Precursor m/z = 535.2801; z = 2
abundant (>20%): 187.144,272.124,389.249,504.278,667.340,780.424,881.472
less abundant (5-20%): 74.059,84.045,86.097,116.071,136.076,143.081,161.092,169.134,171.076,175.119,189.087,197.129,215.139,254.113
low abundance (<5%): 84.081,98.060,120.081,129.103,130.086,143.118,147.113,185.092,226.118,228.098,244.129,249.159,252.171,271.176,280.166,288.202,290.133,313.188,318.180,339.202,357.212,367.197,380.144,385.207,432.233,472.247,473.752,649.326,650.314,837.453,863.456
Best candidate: STTLYDTLR [99%]
Molecular formula: C46H76N12O17
Calculated mass: 1068.5451 Da
Matched intensity: 80%
Bond coverage: 7 of 8
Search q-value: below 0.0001
Protein: Peroxisomal targeting signal receptor (SMACR_00490, A0A8S8ZX72)
Location: 599-607
Organism: Sordaria macrospora
Peaks accounted for: 667.34 y5; 881.47 y7; 780.42 y6; 272.12 b3-H2O; 504.28 y4; 389.25 y3; 187.14 int TL-CO; 161.09 a2; 189.09 b2; 86.10 Imm-L/I; 74.06 Imm-T; 171.08 b2-H2O; 175.12 y1; 215.14 int TL; 136.08 Imm-Y; 197.13 int TL-H2O; 290.13 b3; 385.21 b4-H2O; 244.13 y4-NH3 2+; 288.20 y2; 650.31 y5-NH3; 432.23 y7-H2O 2+; 649.33 y5-H2O; 271.18 y2-NH3; 863.46 y7-H2O; 380.14 int YDT

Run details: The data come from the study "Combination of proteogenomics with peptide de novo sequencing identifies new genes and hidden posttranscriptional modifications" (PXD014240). The sample under study is from Sordaria macrospora. Sample conditions: strain: R19027 (wild type); genotype: wild type; genome: PRJNA391581; material: mycelium; time: 7 days; medium: BMM liquid medium; method: trypsin digestion, pH 8. Digested with trypsin.